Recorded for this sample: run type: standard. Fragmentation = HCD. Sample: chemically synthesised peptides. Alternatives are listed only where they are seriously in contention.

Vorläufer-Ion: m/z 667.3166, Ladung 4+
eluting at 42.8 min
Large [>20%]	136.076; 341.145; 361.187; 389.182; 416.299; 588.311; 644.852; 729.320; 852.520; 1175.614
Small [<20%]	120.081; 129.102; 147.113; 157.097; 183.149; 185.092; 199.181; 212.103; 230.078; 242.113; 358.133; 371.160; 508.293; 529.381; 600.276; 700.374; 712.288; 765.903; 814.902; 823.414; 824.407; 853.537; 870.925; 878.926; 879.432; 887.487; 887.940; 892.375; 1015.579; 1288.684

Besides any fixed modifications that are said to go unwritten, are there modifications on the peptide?
Yes (carbamidomethylation on C14).

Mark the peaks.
{"imm(F)": 120.081, "y1-18": 129.102, "imm(Y)": 136.076, "y1": 147.113, "a2": 157.097, "b2": 185.092, "internal PN": 212.103, "internal DN": 230.078, "b3": 242.113, "internal PNE": 341.145, "internal DNQ": 358.133, "a4": 361.187, "b4": 389.182, "y3": 416.299, "y7^2": 508.293, "y4": 529.381, "y8^2": 588.311, "b6": 600.276, "y9^2": 644.852, "y10-17^2": 700.374, "b7-17": 712.288, "b7": 729.320, "y11^2": 765.903, "y12-17^2": 814.902, "y12^2": 823.414, "y6": 852.520, "y13-18^2": 878.926, "y13-17^2": 879.432, "y13^2": 887.940, "b8": 892.375, "y7": 1015.579, "y8": 1175.614}

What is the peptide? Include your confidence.
* SPGFPNEYEDNQIC(+57.02)YWHIRLK 98%

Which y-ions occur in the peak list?
y1, y3, y4, y6, y7, y8, y9, y11, y12 and y13.

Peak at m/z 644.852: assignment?
The signal at m/z 644.852 corresponds to y9^2, namely the last 9 residues (ICYWHIRLK), charge 2+.

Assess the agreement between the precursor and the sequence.
Theoretical m/z 667.3169; mass error -0.4 ppm.